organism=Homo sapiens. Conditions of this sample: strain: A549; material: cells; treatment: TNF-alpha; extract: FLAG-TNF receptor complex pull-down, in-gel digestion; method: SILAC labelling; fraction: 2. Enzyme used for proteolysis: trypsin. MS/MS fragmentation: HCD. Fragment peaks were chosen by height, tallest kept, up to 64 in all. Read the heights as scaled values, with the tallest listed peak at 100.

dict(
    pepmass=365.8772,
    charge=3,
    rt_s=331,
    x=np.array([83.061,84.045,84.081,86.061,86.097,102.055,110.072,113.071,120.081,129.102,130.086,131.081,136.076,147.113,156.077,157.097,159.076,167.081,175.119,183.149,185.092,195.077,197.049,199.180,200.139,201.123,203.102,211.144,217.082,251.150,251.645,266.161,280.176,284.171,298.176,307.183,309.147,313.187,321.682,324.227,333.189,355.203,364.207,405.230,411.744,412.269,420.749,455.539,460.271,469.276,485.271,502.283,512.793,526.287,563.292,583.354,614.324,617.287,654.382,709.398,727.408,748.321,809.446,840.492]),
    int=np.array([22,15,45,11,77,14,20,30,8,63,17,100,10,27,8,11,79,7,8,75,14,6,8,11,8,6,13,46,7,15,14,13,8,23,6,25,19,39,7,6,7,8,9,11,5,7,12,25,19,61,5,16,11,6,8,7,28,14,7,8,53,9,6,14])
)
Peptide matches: {"ASPLLSDKHK": 0.99}
Modified residues: none | Elemental formula: C48H82N14O15 | Theoretical neutral mass: 1094.6084 Da | Error: +1.2 ppm | Neutral mass: 1094.610 Da | Order taken from the database: S6-D7
Fragment assignments:
  147.11 y_1
  284.17 y_2
  412.27 y_3
  614.32 y_5
  727.41 y_6
  364.21 y_6(2+)
  840.49 y_7
  420.75 y_7(2+)
  469.28 y_8(2+)
  313.19 y_8(3+)
  512.79 y_9(2+)
  159.08 b_2
  129.10 y_1-H2O
  130.09 y_1-NH3
  266.16 y_2-H2O
  709.40 y_6-H2O
  355.20 y_6-H2O(2+)
  411.74 y_7-H2O(2+)
  460.27 y_8-H2O(2+)
  131.08 a_2
  157.10 int. SP-CO
  167.08 int. SP-H2O
  183.15 int. PL-CO
  185.09 int. SP
  201.12 int. LS
  211.14 int. PL
  298.18 int. SPL
  324.23 int. PLL
  526.29 int. PLLSD
  654.38 int. PLLSDK
  84.08 immonium K-NH3
  86.10 immonium L/I
  110.07 immonium H